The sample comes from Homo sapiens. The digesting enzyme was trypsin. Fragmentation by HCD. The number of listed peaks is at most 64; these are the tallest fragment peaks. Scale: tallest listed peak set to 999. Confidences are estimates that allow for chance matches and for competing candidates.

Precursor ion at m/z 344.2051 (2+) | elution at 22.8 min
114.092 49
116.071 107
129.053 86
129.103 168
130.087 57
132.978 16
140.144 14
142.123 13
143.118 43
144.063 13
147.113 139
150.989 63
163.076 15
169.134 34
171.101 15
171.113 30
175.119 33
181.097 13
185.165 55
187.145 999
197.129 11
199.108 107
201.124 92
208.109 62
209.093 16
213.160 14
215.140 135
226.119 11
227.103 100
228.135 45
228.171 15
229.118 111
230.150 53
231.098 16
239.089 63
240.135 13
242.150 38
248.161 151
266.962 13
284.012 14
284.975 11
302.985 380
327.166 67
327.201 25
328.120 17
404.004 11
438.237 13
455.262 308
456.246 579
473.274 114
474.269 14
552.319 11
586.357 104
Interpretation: TLQPTK (confidence 95%)
Theoretical neutral mass: 686.3963 Da | Precursor error: -0.9 ppm | Explained intensity: 67% | Bond coverage: 4 of 5 | From protein: Inactive phospholipase D5 (PLD5, Q8N7P1) | Protein's organism: Homo sapiens | Precursor neutral mass: 686.396 Da
Assigned peaks: 147.113 y1, 248.161 y2, 473.274 y4, 586.357 y5, 215.140 b2, 129.103 y1-H2O, 130.087 y1-NH3, 230.150 y2-H2O, 327.201 y3-H2O, 455.262 y4-H2O, 456.246 y4-NH3, 228.135 y4-H2O^2, 197.129 b2-H2O, 187.145 a2, 171.113 internal-PT-CO, 181.097 internal-PT-H2O, 199.108 internal-PT, 226.119 internal-QP, 242.150 internal-LQ, 327.166 internal-QPT